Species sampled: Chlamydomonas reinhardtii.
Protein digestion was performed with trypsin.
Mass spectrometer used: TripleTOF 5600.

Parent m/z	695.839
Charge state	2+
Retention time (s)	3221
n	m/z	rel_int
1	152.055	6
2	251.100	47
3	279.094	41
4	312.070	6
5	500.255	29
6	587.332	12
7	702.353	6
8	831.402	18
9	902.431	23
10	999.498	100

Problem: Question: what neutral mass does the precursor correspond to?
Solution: It is 1389.663 Da, since (m/z − 1.00728) × 2 gives that value.

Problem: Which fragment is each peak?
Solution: {"y10": 999.498, "a2": 251.100, "b2": 279.094, "y10 2+": 500.255, "y9": 902.431, "y8": 831.402, "y6": 587.332, "y7": 702.353}

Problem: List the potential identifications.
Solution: DYIPAEDAAQAAR
P(correct): 0.99
Next best: none close

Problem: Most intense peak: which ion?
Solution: The signal at m/z 999.498 is annotated y10: the last 10 residues (PAEDAAQAAR), charge 1+.

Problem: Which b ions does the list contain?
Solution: b2.